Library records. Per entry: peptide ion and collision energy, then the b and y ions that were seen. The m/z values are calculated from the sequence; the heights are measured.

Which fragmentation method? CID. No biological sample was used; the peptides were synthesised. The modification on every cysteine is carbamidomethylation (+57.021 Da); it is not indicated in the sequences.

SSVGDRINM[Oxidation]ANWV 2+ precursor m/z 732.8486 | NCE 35
274.140	1	b3
304.166	17	y2
331.161	1	b4
358.190	1	b7²⁺
415.212	1	b8²⁺
418.208	4	y3
446.188	1	b5
488.729	1	b9²⁺
489.246	4	y4
510.258	1	y8²⁺
524.248	2	b10²⁺
567.772	2	y9²⁺
581.269	14	b11²⁺
596.282	2	y10²⁺
602.289	9	b6
636.281	5	y5
674.309	100	b12²⁺
689.333	2	y12²⁺
715.373	44	b7
750.324	6	y6
829.416	9	b8
863.408	3	y7
976.452	19	b9
1019.509	3	y8
1047.489	19	b10
1134.536	1	y9
1161.532	48	b11
1191.557	4	y10
1290.626	1	y11
1347.611	1	b12
1377.658	1	y12

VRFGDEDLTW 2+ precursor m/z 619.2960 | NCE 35
205.097	31	y1
256.177	5	b2
288.150	2	b5²⁺
306.145	39	y2
403.245	1	b3
410.185	1	b7²⁺
419.229	2	y3
460.267	3	b4
466.727	3	b8²⁺
517.251	33	b9²⁺
534.256	3	y4
575.294	5	b5
663.298	2	y5
704.336	6	b6
778.325	1	y6
819.363	8	b7
835.347	1	y7
932.447	63	b8
982.415	9	y8
1033.495	100	b9
1138.516	1	y9

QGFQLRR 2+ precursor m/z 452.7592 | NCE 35
175.119	4	y1
186.087	1	b2
286.685	1	y4²⁺
331.220	1	y2
333.156	1	b3
360.219	1	y5²⁺
365.703	1	b6²⁺
388.730	1	y6²⁺
444.304	100	y3
461.214	1	b4
572.363	1	y4
574.298	1	b5
719.431	1	y5
730.399	4	b6
776.453	1	y6

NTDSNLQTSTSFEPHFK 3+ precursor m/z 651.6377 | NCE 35
216.098	5	b2
216.124	5	y3²⁺
264.650	1	y4²⁺
294.181	2	y2
329.171	1	y5²⁺
331.125	1	b3
402.706	2	y6²⁺
418.157	2	b4
431.240	1	y3
446.222	4	y7²⁺
496.745	4	y8²⁺
528.293	9	y4
532.200	1	b5
540.261	4	y9²⁺
590.785	5	y10²⁺
657.336	2	y5
711.357	3	y12²⁺
768.378	1	y13²⁺
773.342	1	b7
804.404	6	y6
811.894	27	y14²⁺
869.408	100	y15²⁺
874.390	1	b8
891.436	5	y7
903.900	2	b16²⁺
919.931	5	y16²⁺
961.422	1	b9
992.484	3	y8
1062.470	1	b10
1079.516	1	y9
1180.563	2	y10
1308.622	1	y11

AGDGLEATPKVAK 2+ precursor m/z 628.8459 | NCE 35
218.150	7	y2
244.093	4	b3
301.114	6	b4
317.218	5	y3
322.211	1	y6²⁺
414.198	17	b5
422.250	5	y8²⁺
445.313	4	y4
478.792	11	y9²⁺
507.303	53	y10²⁺
520.275	1	b11²⁺
542.366	58	y5
543.241	28	b6
555.793	5	b12²⁺
564.817	26	y11²⁺
593.327	11	y12²⁺
614.278	10	b7
643.414	38	y6
714.451	81	y7
715.326	36	b8
843.493	100	y8
940.473	3	b10
956.578	6	y9
1013.599	4	y10
1039.542	19	b11
1110.579	19	b12
1128.626	5	y11
1185.647	1	y12